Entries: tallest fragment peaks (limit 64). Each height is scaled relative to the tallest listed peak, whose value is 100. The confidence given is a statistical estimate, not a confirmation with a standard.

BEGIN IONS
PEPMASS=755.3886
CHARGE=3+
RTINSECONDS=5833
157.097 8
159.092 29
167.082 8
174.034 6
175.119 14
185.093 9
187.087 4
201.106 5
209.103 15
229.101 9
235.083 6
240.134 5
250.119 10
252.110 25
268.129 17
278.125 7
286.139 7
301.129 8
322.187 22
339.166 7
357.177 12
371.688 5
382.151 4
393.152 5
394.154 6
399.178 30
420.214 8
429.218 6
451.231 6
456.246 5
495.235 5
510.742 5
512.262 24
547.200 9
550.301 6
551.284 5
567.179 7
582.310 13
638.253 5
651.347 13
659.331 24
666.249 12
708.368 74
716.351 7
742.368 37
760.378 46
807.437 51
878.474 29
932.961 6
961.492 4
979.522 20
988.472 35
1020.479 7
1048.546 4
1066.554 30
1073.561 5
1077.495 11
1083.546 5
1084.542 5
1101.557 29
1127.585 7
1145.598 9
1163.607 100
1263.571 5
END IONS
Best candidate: NHFLFTPMLPSTAVGTVEFR (near certain, 99%)
Chemical formula: C105H158N26O28S | Precursor mass error: -0.9 ppm | Explained intensity: 81% | Source protein: NADH:ubiquinone reductase (non-electrogenic) (CHLRE_05g232200v5, A0A2K3DS00) | Protein positions: 183-202 | Organism: Chlamydomonas reinhardtii
Peak identities: y1 175.119, y2 322.187, y3 451.231, y4 550.301, y5 651.347, y6 708.368, y7 807.437, y8 878.474, y9 979.522, y10 1066.554, y11 1163.607, y11++ 582.310, b2 252.110, b3 399.178, b4 512.262, b5 659.331, b6 760.378, b7++ 429.218, b8 988.472, b9 1101.557, b9++ 551.284, y10-H2O 1048.546, y11-H2O 1145.598, b2-NH3 235.083, b3-NH3 382.151, b4-NH3 495.235, b6-H2O 742.368, b6-H2O++ 371.688, b7-H2O++ 420.214, b9-H2O 1083.546, a9 1073.561, int(VG) 157.097, int(PS-H2O) 167.082, int(PS) 185.093, int(PM-CO) 201.106, int(PM) 229.101, int(PST-H2O) 268.129, int(PST) 286.139, int(PSTA) 357.177, int(PSTAV) 456.246, b9-H2O isotope 1084.542

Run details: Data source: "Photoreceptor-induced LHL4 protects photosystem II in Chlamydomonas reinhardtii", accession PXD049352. Organism(s): Chlamydomonas reinhardtii. enzyme=trypsin. Source instrument: Orbitrap Exploris 480.